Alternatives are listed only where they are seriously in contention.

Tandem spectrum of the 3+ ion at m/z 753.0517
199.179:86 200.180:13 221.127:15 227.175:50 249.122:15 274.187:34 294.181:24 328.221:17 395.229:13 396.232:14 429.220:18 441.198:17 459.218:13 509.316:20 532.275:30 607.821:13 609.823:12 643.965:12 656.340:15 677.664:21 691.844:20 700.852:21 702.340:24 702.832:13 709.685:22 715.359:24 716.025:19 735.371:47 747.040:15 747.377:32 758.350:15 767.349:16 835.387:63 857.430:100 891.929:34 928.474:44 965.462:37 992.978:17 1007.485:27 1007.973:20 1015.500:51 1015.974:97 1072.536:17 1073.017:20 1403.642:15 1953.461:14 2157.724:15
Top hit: ILTFIHEHNHSAPIDEEVR (confidence 0.99)
Modifications: none
Chemical formula: C100H153N29O31
Precursor error: +2.0 ppm
Share of listed intensity explained: 73%
Cleavages seen: 11 of 18
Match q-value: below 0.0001
Residues whose order the peaks leave open: H6-E7, H8-H10, P13-D15, V18-R19
Fragment matches:
  199.179 a(2)
  221.127 int(TF-CO)
  227.175 b(2)
  249.122 int(TF)
  274.187 y(2)
  328.221 b(3)
  429.220 y(7)++
  532.275 y(4)
  656.340 b(11)-H2O++
  677.664 y(17)+++
  691.844 b(12)-H2O++
  700.852 b(12)++
  702.340 y(12)++
  715.359 y(18)+++
  747.040 p-H2O+++
  747.377 p-NH3+++
  758.350 y(13)-NH3++
  835.387 y(14)++
  857.430 y(7)
  891.929 y(15)++
  928.474 y(8)
  965.462 y(16)++
  1007.485 y(17)-NH3++
  1015.500 y(9)
  1015.974 y(17)++
  1072.536 y(18)++
  1403.642 y(12)

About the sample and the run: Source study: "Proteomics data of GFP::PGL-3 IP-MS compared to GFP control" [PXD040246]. Sample: Caenorhabditis elegans. The sample: material: embryos; treatment: heat stress (26 °C); extract: GFP-Trap immunoprecipitation. Cleavage enzyme: trypsin. The instrument in this experiment was Orbitrap Exploris 480; ions were fragmented by HCD.